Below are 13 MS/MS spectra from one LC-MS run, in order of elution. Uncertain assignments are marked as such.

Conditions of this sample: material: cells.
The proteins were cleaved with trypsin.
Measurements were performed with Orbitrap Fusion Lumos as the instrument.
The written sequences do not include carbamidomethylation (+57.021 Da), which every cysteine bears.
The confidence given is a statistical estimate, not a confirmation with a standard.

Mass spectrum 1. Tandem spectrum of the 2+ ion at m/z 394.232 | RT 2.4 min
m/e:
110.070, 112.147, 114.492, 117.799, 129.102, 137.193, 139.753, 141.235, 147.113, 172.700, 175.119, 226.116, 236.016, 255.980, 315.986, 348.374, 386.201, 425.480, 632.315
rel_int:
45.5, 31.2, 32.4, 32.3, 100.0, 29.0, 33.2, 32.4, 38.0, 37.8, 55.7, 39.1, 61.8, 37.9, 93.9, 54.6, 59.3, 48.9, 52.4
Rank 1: no reliable match
Measured neutral mass: 786.449 Da

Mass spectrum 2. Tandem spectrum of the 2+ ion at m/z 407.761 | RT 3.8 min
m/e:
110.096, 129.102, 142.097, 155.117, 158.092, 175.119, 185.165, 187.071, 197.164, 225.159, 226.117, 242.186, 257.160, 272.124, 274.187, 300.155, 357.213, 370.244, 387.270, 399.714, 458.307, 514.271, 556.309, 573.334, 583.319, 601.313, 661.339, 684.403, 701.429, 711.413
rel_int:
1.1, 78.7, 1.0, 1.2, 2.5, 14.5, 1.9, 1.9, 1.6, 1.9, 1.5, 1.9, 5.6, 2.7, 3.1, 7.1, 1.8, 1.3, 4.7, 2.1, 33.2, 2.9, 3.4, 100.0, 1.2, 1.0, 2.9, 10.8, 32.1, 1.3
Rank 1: LKDALVR - very likely
Backbone bonds with an ion: 6 of 6
Measured neutral mass: 813.507 Da
Peak labels: 175.119 is y1, 274.187 is y2, 387.270 is y3, 458.307 is y4, 573.334 is y5, 701.429 is y6, 242.186 is b2, 357.213 is b3, 158.092 is y1-NH3, 257.160 is y2-NH3, 370.244 is y3-NH3, 556.309 is y5-NH3, 684.403 is y6-NH3, 225.159 is b2-NH3, 187.071 is int. DA, 300.155 is int. DAL

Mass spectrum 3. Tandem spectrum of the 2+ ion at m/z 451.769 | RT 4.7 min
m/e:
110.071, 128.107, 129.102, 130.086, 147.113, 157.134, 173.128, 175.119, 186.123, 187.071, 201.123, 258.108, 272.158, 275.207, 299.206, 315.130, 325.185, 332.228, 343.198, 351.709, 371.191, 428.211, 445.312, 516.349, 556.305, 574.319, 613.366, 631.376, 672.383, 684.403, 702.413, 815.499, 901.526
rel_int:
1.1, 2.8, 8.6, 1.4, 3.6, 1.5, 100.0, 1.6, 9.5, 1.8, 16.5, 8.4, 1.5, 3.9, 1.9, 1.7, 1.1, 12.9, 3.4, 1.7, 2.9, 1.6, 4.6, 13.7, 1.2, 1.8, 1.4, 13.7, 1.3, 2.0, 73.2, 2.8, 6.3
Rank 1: no confident match
Measured neutral mass: 901.523 Da

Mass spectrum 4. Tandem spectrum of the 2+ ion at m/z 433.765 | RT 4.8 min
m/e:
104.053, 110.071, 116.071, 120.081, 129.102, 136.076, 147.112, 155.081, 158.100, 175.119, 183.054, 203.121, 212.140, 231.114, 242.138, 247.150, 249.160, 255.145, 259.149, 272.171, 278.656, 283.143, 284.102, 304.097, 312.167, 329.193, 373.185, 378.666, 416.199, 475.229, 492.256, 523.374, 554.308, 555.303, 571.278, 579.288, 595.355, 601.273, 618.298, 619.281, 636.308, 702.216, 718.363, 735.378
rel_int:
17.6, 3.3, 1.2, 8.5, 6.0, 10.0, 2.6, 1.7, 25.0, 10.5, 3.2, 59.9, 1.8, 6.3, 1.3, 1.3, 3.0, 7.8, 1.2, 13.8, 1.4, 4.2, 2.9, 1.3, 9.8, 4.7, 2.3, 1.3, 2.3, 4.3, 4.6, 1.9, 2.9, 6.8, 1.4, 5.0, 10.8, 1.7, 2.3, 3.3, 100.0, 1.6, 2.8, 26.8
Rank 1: not identified
Measured neutral mass: 865.515 Da

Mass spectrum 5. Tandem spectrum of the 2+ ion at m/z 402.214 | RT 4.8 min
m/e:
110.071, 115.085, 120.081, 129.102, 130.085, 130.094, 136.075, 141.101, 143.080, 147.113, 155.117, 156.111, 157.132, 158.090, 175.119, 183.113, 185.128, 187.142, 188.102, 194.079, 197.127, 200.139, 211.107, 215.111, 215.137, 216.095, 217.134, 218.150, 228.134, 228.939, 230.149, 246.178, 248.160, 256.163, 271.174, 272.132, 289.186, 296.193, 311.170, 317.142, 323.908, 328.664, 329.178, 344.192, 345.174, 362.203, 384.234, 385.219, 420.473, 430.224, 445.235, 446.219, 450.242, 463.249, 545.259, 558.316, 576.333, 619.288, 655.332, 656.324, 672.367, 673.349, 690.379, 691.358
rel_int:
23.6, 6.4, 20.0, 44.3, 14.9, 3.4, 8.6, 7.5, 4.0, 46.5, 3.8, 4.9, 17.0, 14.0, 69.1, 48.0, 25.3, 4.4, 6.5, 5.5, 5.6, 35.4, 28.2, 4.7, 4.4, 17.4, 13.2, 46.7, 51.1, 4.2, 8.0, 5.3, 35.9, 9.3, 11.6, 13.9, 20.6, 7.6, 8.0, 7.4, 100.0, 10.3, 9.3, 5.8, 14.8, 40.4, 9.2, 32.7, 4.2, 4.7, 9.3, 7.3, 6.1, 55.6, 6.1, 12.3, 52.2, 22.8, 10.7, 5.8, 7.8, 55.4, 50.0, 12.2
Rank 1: unknown
Measured neutral mass: 802.413 Da

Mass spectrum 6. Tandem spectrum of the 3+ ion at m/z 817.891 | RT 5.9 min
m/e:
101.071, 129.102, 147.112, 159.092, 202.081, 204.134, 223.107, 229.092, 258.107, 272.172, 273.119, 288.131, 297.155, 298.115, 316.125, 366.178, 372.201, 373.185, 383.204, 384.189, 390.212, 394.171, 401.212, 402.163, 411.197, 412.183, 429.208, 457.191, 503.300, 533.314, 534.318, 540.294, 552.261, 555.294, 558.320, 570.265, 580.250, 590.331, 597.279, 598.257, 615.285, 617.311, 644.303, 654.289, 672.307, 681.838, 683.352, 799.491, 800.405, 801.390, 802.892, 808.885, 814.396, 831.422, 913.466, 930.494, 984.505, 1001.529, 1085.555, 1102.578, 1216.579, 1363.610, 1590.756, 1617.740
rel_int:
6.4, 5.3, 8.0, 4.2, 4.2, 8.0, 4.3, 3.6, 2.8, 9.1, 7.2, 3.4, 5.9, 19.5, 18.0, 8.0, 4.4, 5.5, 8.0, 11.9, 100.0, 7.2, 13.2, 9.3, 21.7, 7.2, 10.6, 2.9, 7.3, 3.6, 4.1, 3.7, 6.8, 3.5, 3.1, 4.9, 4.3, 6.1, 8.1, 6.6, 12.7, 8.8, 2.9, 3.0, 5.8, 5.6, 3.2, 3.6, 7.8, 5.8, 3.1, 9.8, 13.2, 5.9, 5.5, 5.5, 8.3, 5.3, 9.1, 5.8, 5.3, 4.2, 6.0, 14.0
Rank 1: no peptide assigned
Measured neutral mass: 2450.651 Da

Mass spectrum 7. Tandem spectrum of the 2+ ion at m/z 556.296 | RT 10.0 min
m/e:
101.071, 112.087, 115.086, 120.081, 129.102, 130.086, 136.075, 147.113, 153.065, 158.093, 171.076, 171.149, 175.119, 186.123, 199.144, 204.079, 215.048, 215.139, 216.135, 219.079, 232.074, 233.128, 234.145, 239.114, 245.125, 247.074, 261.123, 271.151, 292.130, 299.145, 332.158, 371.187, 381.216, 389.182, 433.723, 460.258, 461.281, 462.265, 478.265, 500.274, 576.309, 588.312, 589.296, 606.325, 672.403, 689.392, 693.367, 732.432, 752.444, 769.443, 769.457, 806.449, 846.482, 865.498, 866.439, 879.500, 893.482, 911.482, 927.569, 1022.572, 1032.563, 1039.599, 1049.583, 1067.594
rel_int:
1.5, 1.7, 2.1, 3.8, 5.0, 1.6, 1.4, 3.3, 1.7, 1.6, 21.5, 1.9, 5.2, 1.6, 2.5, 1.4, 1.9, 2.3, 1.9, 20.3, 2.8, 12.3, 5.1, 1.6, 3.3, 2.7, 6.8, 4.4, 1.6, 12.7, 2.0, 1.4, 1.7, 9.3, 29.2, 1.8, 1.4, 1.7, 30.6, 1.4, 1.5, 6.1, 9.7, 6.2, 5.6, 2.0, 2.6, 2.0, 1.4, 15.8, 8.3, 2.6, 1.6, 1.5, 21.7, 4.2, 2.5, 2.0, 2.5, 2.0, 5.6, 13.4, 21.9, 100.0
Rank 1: not identified
Measured neutral mass: 1110.577 Da

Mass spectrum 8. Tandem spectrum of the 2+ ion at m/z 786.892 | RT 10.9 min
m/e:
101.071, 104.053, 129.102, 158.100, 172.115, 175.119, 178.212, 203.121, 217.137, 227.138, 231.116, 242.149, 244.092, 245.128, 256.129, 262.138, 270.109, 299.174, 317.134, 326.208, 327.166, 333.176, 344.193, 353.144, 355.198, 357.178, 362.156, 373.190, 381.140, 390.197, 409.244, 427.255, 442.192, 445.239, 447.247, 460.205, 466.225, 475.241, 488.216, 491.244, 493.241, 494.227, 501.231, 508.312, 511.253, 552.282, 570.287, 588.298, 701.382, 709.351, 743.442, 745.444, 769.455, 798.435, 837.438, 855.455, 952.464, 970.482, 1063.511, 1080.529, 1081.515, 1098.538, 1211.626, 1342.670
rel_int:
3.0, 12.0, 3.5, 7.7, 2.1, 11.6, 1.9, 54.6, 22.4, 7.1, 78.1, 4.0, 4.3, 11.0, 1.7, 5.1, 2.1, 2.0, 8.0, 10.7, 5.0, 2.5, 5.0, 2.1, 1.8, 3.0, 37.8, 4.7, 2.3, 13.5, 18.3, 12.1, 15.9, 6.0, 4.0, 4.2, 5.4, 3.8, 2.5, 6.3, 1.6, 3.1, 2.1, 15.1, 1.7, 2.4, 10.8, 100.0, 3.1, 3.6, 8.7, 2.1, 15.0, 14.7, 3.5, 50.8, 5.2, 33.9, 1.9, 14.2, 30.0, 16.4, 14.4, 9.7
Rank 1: no reliable match
Measured neutral mass: 1571.769 Da

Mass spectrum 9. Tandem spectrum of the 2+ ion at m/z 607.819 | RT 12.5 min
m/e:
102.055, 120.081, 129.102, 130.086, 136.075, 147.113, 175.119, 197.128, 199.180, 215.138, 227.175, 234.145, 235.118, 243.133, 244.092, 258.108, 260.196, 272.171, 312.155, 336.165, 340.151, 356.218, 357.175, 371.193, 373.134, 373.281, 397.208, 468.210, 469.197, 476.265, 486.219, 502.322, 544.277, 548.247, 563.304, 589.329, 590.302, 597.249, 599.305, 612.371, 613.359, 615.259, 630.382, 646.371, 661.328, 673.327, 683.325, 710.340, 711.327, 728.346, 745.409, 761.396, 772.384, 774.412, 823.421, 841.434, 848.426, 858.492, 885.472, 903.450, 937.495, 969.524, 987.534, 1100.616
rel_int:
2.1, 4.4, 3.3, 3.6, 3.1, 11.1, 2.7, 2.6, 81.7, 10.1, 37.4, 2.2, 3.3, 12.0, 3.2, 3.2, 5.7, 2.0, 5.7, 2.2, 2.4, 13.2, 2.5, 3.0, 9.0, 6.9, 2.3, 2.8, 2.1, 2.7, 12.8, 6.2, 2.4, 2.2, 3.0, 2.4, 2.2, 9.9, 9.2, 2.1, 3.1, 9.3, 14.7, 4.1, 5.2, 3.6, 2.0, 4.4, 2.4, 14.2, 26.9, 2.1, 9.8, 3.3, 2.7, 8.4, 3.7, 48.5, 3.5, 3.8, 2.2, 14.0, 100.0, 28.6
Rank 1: no confident match
Measured neutral mass: 1213.623 Da

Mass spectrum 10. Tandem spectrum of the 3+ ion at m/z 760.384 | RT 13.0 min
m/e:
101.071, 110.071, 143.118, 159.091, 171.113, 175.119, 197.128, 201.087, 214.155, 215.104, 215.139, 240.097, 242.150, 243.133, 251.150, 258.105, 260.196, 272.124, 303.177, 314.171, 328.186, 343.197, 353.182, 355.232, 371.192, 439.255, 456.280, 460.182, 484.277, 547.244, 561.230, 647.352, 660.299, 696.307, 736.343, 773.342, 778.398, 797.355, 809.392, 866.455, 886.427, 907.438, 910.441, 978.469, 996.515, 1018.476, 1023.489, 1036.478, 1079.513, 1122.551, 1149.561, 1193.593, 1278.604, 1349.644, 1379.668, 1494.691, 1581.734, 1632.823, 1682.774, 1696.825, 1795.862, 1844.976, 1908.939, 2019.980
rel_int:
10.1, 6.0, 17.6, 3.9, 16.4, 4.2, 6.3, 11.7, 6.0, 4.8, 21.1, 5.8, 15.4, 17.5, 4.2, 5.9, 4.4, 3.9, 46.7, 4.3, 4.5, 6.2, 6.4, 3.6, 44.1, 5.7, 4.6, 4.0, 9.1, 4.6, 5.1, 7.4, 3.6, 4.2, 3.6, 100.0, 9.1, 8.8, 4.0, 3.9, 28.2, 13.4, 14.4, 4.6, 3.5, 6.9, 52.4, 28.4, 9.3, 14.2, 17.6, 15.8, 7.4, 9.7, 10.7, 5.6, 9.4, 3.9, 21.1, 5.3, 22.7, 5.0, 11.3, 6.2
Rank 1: IEQLLTSDWAVHIPEEDQR - near certain
Backbone bonds with an ion: 15 of 18
Measured neutral mass: 2278.130 Da
Peak labels: 175.119 is y1, 303.177 is y2, 547.244 is y4, 773.342 is y6, 886.427 is y7, 1023.489 is y8, 1122.551 is y9, 1193.593 is y10, 1379.668 is y11, 1494.691 is y12, 1581.734 is y13, 1682.774 is y14, 1795.862 is y15, 1908.939 is y16, 243.133 is b2, 371.192 is b3, 484.277 is b4, 2019.980 is y17-NH3, 353.182 is b3-H2O, 215.139 is a2, 343.197 is a3, 456.280 is a4, 143.118 is int. AV-CO, 171.113 is int. AV, 214.155 is int. QL-CO, 242.150 is int. QL, 251.150 is int. HI, 355.232 is int. QLL, 460.182 is int. SDWA, 101.071 is imm Q, 110.071 is imm H, 159.091 is imm W

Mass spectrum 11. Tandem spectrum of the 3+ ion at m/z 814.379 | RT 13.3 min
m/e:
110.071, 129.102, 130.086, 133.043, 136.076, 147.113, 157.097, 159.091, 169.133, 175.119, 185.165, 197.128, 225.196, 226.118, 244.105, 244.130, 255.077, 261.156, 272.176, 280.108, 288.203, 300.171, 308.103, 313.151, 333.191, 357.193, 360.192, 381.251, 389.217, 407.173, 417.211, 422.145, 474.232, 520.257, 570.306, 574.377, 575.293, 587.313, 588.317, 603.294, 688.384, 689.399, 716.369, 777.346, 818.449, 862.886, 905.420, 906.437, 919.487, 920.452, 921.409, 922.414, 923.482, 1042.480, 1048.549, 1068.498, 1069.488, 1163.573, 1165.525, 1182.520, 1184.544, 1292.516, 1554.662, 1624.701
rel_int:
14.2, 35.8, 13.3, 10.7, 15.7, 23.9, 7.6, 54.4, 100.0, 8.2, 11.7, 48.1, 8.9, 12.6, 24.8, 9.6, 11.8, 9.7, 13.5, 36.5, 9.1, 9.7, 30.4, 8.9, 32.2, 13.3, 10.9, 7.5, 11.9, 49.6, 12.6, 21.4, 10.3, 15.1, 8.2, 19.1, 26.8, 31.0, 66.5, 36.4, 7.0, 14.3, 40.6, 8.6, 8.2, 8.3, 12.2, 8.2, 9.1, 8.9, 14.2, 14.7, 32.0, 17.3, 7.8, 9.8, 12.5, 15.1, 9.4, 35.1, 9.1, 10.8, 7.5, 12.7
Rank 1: no peptide assigned
Measured neutral mass: 2440.115 Da

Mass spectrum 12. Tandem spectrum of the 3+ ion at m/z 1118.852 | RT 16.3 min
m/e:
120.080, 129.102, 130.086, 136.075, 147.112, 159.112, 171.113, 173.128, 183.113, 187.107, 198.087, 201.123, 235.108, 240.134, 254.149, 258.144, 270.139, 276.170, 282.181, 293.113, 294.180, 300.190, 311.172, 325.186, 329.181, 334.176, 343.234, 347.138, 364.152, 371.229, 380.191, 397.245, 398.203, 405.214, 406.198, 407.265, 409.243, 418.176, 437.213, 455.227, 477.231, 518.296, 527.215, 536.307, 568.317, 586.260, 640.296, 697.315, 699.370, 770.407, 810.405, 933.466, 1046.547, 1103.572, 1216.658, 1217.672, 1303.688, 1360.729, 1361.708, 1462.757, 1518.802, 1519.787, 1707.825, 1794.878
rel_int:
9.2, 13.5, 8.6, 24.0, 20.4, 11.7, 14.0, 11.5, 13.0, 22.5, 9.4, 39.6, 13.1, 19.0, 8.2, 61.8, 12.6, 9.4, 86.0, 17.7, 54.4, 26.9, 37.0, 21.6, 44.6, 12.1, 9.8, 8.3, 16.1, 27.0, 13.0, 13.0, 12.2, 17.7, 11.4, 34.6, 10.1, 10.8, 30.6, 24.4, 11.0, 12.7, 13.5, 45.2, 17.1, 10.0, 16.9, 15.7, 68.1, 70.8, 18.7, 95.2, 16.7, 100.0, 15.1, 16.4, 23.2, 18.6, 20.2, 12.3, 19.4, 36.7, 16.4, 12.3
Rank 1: none found
Measured neutral mass: 3353.534 Da

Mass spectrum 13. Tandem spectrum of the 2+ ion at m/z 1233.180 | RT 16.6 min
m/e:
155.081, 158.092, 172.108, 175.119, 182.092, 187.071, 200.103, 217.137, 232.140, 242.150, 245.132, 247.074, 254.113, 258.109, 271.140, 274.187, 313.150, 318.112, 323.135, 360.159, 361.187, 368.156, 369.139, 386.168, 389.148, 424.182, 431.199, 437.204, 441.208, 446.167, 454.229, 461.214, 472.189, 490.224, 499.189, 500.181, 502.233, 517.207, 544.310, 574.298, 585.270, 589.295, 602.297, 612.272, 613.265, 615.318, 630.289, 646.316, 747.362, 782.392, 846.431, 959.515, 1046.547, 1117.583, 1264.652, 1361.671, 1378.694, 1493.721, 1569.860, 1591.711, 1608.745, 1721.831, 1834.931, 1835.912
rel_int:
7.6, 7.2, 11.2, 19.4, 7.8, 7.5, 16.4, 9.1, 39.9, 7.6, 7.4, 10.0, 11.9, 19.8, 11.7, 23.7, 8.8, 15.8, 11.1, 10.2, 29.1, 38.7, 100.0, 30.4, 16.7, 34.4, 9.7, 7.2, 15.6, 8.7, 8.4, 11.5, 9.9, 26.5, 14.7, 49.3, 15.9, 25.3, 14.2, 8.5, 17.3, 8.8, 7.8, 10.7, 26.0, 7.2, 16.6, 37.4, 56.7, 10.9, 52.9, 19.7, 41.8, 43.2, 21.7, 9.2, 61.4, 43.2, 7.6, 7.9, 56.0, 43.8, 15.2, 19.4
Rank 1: no confident match
Measured neutral mass: 2464.345 Da